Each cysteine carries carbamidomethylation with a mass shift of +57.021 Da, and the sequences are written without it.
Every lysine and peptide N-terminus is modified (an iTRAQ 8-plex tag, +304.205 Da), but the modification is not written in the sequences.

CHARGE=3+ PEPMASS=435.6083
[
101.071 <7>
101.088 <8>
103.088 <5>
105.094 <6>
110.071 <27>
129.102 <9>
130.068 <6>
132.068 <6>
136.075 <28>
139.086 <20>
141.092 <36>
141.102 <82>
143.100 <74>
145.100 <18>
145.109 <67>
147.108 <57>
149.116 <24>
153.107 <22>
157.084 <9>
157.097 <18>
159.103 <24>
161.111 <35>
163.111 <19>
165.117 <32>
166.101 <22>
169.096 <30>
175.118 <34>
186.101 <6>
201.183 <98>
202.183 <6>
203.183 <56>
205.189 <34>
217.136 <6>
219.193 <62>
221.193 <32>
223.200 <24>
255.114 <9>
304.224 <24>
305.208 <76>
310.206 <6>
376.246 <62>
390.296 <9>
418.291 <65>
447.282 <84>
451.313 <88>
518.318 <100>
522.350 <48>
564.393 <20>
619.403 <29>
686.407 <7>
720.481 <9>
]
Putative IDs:
1. AAAPAPAK, near certain, 99%
Modified residues: only the fixed ones | Molecular formula: C45[13C]14H101N15[15N]2O15 | Monoisotopic mass: 1303.8073 Da | Matched intensity: 30% | Bond coverage: 6 of 7 | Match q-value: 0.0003 | Precursor neutral mass: 1303.803 Da | Order not fixed by the main ion series: P4-A5
Peak identities:
| m/z | ion |
|---|---|
| 518.32 | b3 |
| 451.31 | y1 |
| 447.28 | b2 |
| 305.21 | intact tag |
| 376.25 | b1 |
| 522.35 | y2 |
| 619.40 | y3 |
| 686.41 | b5 |
| 310.21 | y3++ |

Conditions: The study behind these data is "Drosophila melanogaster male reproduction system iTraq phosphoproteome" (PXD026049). The biological material was derived from Drosophila melanogaster. The study asks how Wolbachia (wMel) infection changes the phosphoproteome of the male reproductive system of Drosophila melanogaster, in relation to spermatogenesis. Male reproductive systems from Wolbachia-infected flies and uninfected (Wolbachia-free) flies were compared in three biological replicates each using iTRAQ labelling and phosphopeptide enrichment. The sample: material: male reproductive system (testis, accessory gland, ejaculatory duct, ejaculatory bulb); extract: TiO2 phosphopeptide enrichment; mixed conditions: Wolbachia wMel-infected and uninfected males, 3 replicates each. Digestion protease: trypsin. Precursors were fragmented using HCD; instrument: Q Exactive HF.